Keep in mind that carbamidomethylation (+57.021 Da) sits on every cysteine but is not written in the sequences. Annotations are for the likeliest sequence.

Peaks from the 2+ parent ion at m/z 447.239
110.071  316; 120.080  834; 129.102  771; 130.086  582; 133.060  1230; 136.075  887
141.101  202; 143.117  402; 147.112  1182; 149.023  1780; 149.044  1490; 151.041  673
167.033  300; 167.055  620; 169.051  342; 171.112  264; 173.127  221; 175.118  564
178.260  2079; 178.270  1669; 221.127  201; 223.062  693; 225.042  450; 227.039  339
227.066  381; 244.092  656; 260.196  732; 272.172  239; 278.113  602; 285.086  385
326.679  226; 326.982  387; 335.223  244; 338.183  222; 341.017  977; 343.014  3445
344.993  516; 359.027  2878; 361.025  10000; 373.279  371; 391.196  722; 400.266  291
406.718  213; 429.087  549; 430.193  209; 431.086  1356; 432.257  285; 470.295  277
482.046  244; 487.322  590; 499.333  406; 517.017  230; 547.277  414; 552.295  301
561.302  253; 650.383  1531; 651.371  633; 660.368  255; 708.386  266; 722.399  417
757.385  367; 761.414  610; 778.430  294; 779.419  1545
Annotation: 147.11 = y1 +K, 260.20 = y2 +L, 373.28 = y3 +L, 487.32 = y4 +N, 650.38 = y5 +Y, 244.09 = b2 +DQ, 129.10 = y1-H2O, 130.09 = y1-NH3, 470.30 = y4-NH3, 761.41 = y6-NH3, 227.07 = b2-NH3, 136.08 = Y immonium
Top candidate: DQYNLLK
ID confidence: 0.90
PTMs: none
Formula: C40H64N10O13
Calculated mass: 892.4654 Da
Bonds covered: 5 of 6
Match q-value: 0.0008
Measured neutral mass: 892.463 Da
Order taken from the database: D1-Q2

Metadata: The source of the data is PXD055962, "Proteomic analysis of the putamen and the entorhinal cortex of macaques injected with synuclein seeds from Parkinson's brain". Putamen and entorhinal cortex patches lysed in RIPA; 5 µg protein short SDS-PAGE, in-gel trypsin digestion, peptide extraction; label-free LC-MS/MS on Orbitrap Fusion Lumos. Enzyme: trypsin. Spectra from Orbitrap Fusion Lumos, fragmentation method HCD.